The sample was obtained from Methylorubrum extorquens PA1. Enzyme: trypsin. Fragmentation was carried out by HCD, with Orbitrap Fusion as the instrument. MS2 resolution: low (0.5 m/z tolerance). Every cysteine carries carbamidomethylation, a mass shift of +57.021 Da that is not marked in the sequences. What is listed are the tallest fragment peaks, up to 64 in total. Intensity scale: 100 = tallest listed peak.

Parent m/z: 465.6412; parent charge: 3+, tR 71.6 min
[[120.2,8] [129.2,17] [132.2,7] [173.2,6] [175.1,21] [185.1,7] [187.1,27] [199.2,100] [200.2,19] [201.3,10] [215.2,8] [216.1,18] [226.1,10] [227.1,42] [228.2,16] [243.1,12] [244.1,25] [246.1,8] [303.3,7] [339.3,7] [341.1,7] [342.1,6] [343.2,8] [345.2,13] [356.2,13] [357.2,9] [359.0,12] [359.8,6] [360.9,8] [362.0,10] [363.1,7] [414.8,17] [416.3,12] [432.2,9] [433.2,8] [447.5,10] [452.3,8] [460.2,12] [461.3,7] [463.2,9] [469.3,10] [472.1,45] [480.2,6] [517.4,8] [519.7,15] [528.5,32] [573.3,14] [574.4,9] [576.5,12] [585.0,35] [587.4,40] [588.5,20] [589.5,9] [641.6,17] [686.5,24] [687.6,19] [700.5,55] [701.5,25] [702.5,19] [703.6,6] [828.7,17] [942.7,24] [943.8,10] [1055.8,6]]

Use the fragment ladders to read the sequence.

The precursor m/z of 465.6412 at charge 3+ translates to a neutral mass of 1393.902 Da.

y series, C-terminal end first, starting from the mass of water plus a proton (19.018):
y1 175.1: +156.1 = R
y2 246.1: +71.0 = A
y3 359.0: +112.9 = L/I
y5 587.4: +228.4 = possibly D + L/I, or E + V, or M + P, or N + N (order not shown)
y6 700.5: +113.1 = L/I
y7 828.7: +128.2 = K/Q
y8 942.7: +114.0 = N
y9 1055.8: +113.1 = L/I
Gap between the last y ion and the whole peptide (MH+): 339.1 = an unresolved gap

Putting the steps together: [gap 339.1]LN(K/Q)L[gap 228.4]LAR. This is not a full sequence. I and L are not distinguished.

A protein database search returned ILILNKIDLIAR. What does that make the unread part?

The gap of 339.1 is ILI, calculated 339.252.
The gap of 228.4 is DL, calculated 228.111.
Whole peptide: calculated 1393.902 Da, measured 1393.902.

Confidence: high, 99%
Peak identities: 175.1 -> y1, 246.1 -> y2, 359.0 -> y3, 587.4 -> y5, 700.5 -> y6, 828.7 -> y7, 414.8 -> y7^2, 942.7 -> y8, 1055.8 -> y9, 528.5 -> y9^2, 585.0 -> y10^2, 641.6 -> y11^2, 227.1 -> b2, 341.1 -> y3-18, 339.3 -> b6-18^2, 199.2 -> a2, 472.1 -> y8^2 or y4, 588.5 -> y5 isotope, 701.5 -> y6 isotope, 943.8 -> y8 isotope